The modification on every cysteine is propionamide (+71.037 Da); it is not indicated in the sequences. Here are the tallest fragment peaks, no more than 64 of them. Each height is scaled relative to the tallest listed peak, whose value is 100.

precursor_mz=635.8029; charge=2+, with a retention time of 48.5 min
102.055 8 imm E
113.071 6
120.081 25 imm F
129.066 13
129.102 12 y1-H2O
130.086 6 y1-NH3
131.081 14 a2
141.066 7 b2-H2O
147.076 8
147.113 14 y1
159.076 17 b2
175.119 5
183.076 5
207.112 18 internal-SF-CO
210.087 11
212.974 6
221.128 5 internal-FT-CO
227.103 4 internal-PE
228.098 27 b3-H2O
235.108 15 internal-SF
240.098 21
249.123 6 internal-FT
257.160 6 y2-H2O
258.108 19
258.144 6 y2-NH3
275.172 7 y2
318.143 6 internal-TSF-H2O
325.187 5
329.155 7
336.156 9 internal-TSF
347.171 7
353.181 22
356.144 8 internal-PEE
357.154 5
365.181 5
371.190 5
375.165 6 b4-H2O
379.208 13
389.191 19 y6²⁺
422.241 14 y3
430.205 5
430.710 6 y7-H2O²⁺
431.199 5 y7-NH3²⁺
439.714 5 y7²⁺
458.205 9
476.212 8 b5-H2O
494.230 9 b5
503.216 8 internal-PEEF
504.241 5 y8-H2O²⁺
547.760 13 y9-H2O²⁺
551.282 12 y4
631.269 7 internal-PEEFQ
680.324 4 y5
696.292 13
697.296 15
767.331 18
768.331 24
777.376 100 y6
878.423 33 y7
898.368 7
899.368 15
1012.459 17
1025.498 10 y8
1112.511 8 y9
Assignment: GTSFTPEEFQK (0.99)
Error: +2.8 ppm
Backbone bonds with an ion: 9 of 10
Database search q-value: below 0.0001
Organism: Bos taurus
Observed mass: 1269.591 Da
Order taken from the database: G1-T2

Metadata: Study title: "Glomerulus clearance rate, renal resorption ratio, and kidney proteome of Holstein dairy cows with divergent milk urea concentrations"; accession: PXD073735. The sample was taken from Bos taurus. Experimental condition: strain: German Holstein; material: kidney cortex and medulla; medium: total mixed ration, 15% crude protein. Proteolysis: trypsin. The measurements were made on Q Exactive HF.